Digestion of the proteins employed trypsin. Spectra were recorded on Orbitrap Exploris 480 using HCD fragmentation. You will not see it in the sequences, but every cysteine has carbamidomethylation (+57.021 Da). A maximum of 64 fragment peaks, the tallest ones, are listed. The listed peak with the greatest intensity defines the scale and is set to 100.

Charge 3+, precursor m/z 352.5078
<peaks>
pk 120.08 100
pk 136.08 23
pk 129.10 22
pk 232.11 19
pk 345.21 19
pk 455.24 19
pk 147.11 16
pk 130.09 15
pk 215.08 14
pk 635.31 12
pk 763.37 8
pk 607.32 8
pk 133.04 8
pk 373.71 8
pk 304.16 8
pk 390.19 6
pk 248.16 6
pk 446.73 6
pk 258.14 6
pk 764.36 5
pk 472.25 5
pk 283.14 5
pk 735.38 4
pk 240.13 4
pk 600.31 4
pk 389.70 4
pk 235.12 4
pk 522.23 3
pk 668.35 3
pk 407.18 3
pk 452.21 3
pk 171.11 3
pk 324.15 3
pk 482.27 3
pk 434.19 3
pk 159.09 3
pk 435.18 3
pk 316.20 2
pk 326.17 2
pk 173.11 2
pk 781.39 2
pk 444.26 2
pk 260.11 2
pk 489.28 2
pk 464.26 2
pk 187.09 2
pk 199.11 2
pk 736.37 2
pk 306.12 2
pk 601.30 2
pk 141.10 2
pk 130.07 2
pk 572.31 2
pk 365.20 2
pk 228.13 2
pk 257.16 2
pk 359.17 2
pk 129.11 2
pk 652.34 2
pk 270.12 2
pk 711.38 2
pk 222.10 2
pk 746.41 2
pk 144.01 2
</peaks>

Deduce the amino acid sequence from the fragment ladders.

The precursor ion (m/z 352.5078, charge 3+) has a neutral mass of 1054.502 Da.

The y series is read from the C-terminus and starts from water plus a proton (19.018):
y1 147.11: +128.09 = K
y2 248.16: +101.05 = T
y3 345.21: +97.05 = P
y4 482.27: +137.06 = H
y5 668.35: +186.08 = W
From the final y ion to the whole peptide (MH+): 387.16 = residues left unassigned

Sequence with mass gaps: [387.16]WHPTK.

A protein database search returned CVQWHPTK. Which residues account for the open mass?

The gap of 387.16 is C(+57.02)VQ, calculated 387.158.
Calculated mass 1054.502 Da; observed 1054.502 Da.

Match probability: 99%
Peak identities:
* 129.10 = y1-H2O
* 130.09 = y1-NH3
* 133.04 = a1
* 147.11 = y1
* 159.09 = W immonium
* 173.11 = y3++
* 232.11 = a2
* 248.16 = y2
* 260.11 = b2
* 326.17 = y5-NH3++
* 345.21 = y3
* 389.70 = y6-H2O++
* 390.19 = y6-NH3++
* 452.21 = internal-QWH
* 464.26 = y4-H2O
* 482.27 = y4
* 668.35 = y5